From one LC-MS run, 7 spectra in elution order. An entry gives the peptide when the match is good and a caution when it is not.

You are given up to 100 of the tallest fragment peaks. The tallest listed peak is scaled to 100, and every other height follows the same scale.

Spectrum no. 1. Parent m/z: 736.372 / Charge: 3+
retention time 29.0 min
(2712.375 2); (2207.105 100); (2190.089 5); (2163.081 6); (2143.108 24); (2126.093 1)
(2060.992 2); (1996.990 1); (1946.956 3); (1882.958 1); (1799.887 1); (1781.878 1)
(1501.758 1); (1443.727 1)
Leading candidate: RM(ox)KNIGRDTPTSAGPNSFNK
P(correct): 0.60
Alternative assignments: none of these (prob. 0.40)
Ion assignments: 1501.758 b14, 1781.878 b17-H2O, 1799.887 b17, 1882.958 b18-CH4SO, 1946.956 b18, 1996.990 b19-CH4SO, 2060.992 b19, 2207.105 prec

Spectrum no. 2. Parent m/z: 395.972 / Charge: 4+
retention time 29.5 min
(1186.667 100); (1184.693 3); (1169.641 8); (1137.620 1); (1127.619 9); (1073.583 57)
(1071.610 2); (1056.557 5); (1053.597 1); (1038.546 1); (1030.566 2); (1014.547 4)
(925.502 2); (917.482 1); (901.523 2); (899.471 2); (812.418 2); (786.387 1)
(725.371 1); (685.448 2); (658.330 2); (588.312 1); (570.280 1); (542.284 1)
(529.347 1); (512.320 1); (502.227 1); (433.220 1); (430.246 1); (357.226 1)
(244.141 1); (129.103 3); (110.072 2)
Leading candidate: RSLSSGHLQGKPWK
P(correct): 0.90
Alternative assignments: -
PTMs: none
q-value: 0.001
Residues the ladder does not order: R1-S2, S5-G6, L8-K11, P12-K14
Ion assignments: 110.072 Imm-H, 129.103 y1-H2O, 244.141 b2, 357.226 b3, 430.246 y3, 588.312 b6, 725.371 b7, 1137.620 y10

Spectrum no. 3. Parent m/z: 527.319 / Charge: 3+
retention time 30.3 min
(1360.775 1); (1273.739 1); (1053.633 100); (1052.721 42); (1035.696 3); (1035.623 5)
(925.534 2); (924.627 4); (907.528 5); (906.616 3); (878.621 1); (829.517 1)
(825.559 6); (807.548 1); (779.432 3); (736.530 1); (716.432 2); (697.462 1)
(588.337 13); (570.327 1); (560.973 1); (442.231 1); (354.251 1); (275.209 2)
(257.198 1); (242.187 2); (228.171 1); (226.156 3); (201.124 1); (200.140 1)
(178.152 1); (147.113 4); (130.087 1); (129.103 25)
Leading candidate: no confident match

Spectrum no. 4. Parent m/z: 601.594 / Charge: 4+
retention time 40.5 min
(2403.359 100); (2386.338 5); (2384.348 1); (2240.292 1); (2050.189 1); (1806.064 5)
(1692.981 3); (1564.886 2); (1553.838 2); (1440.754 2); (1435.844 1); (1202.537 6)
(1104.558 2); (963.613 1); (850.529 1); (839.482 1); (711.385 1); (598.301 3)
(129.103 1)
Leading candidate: (pyro)-QNKKRVLLGETGKEKLPRYY
P(correct): 0.90
Alternative assignments: -
PTMs: cyclisation to pyroglutamate on the N-terminus
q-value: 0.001
Residues the ladder does not order: Q1-K3, K4-L7, G9-K13, P17-Y20
Ion assignments: 598.301 y4, 711.385 y5, 839.482 y6, 850.529 b7, 963.613 b8, 1435.844 b13, 1440.754 y12, 1553.838 y13, 1564.886 b14, 1692.981 b15, 1806.064 b16, 2050.189 y17, 2403.359 prec

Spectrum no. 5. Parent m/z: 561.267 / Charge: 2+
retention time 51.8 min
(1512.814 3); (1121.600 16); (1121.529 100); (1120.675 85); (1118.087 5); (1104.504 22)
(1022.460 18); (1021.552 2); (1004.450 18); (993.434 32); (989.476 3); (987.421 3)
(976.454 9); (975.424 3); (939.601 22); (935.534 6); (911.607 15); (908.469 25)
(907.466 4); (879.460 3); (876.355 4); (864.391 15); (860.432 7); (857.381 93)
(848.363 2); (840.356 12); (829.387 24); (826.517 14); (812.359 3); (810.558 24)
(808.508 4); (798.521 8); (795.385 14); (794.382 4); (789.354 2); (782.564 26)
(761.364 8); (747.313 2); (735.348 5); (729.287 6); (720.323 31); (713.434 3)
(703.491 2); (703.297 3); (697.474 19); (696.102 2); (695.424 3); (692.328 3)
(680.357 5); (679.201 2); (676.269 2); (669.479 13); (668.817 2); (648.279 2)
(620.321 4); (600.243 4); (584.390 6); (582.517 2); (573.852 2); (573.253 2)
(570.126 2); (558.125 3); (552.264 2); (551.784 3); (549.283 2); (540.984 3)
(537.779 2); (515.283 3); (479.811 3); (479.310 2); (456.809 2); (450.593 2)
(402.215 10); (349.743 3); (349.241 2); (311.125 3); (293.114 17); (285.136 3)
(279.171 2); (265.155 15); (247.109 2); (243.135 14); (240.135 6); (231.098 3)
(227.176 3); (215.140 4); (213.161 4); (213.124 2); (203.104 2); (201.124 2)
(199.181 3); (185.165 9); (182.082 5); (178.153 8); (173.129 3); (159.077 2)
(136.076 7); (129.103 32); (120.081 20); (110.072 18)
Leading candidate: KEEDAFHFV
P(correct): 0.99
Alternative assignments: -
PTMs: none
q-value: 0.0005
Residues the ladder does not order: none
Ion assignments: 110.072 Imm-H, 120.081 Imm-F, 240.135 b2-H2O, 265.155 y2, 402.215 y3, 549.283 y4, 552.264 prec-H2O++, 573.253 b5, 620.321 y5, 692.328 a6, 703.297 b6-NH3, 720.323 b6, 735.348 y6, 829.387 a7, 840.356 b7-NH3, 857.381 b7, 864.391 y7, 975.424 y8-H2O, 976.454 a8, 987.421 b8-NH3, 993.434 y8, 1004.450 b8, 1121.529 prec

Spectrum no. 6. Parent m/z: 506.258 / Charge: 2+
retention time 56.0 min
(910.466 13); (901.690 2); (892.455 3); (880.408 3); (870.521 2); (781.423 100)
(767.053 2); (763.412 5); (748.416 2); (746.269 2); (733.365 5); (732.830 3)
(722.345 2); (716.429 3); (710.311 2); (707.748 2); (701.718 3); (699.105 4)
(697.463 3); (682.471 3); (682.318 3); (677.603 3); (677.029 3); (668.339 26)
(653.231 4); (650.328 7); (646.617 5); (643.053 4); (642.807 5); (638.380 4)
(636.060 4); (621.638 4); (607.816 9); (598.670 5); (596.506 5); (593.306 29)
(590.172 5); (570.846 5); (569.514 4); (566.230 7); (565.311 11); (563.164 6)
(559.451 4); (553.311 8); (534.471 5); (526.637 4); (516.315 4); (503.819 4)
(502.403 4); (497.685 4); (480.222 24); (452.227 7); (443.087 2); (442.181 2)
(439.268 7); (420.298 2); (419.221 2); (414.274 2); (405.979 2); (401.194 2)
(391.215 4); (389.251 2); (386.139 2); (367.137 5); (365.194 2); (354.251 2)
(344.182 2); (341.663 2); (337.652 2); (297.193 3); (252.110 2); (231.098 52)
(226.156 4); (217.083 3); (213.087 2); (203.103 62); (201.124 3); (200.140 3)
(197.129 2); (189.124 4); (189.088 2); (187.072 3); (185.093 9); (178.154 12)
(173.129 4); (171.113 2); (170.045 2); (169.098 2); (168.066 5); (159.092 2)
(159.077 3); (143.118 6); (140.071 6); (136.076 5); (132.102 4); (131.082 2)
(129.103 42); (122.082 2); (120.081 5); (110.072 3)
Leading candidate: TELDNHLGI
P(correct): 0.99
Alternative assignments: -
PTMs: none
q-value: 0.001
Residues the ladder does not order: none
Ion assignments: 110.072 Imm-H, 132.102 y1, 171.113 y2-H2O, 189.124 y2, 203.103 a2, 213.087 b2-H2O, 231.098 b2, 252.110 int. NH, 344.182 b3, 365.194 int. NHL, 367.137 int. DNH, 391.215 y7++, 439.268 y4, 480.222 int. LDNH, 553.311 y5, 650.328 y6-H2O, 668.339 y6, 682.318 a6, 710.311 b6, 763.412 y7-H2O, 781.423 y7, 892.455 y8-H2O, 910.466 y8

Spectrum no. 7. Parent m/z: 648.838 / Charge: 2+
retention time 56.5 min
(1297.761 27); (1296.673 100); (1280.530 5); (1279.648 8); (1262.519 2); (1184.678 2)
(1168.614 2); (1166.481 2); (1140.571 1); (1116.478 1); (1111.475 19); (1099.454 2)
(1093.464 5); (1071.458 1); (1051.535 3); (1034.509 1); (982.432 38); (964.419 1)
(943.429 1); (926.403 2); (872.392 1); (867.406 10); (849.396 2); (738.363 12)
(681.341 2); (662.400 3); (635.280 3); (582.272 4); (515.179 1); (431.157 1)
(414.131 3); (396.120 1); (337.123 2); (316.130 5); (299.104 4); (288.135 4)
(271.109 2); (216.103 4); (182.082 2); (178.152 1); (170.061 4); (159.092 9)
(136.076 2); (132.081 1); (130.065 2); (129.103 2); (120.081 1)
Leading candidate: REFSDFIRVQ
P(correct): 0.90
Alternative assignments: -
PTMs: none
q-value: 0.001
Residues the ladder does not order: E2-D5, F6-R8, V9-Q10
Ion assignments: 120.081 Imm-F, 635.280 b5, 662.400 y5, 1034.509 b8-NH3, 1051.535 b8, 1140.571 y9, 1296.673 prec

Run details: Sample: Homo sapiens. Immunopeptidomics of the human ECN90 beta-cell line, resting or exposed to interferon-alpha, to see how the cytokine changes the HLA class I peptide repertoire. Only interferon-alpha-treated runs are present in this subset, with biological replicates split into odd and even HPLC fractions. Sample conditions: strain: ECN90 beta-cell line; material: pancreatic beta cells; treatment: interferon-alpha; fraction: odd HPLC fractions pool. The peptides went into the measurement without being digested by a protease. The peptides were measured on Q Exactive HF.